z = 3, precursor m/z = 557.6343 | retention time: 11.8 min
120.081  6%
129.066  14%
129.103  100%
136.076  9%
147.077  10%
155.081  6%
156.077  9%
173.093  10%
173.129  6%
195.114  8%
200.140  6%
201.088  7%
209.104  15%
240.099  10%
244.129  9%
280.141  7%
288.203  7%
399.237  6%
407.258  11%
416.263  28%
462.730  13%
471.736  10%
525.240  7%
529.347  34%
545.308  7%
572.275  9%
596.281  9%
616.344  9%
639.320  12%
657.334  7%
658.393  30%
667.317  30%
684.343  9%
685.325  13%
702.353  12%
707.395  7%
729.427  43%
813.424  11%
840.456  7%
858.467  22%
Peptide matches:
  EQERAAKEAEIQRL (secure, 99%)
Modified residues: none; Matched intensity: 54%; Bond coverage: 8 of 13; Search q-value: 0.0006; Protein match: OmpA-like domain-containing protein (NITMOv2_2507, A0A0K2GD97); Position in protein: 340-353
Explained peaks:
y6: 729.427
y4: 529.347
y5: 658.393
b6-H2O: 667.317
y3: 416.263
y7: 858.467
b8-H2O++: 462.730
b6: 685.325
b7: 813.424
b2-H2O: 240.099
b8++: 471.736
internal EA-CO: 173.093
b5-H2O: 596.281
internal EA: 201.088
y2: 288.203
b4-H2O: 525.240
a6: 657.334
y12++: 707.395
y7-H2O: 840.456
y3-NH3: 399.237
internal AK: 200.140

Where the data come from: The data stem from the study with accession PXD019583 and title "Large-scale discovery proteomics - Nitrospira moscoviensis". The sample analysed here came from Nitrospira moscoviensis. Sample conditions: strain: M-1; genome: NZ_CP011801.1; material: cells; medium: NOB mineral salts medium with nitrite; setting: membrane bioreactor, steady state; extract: membrane protein fraction (DDM solubilised). Enzymatic digestion was performed using chymotrypsin. Data were collected on Q Exactive.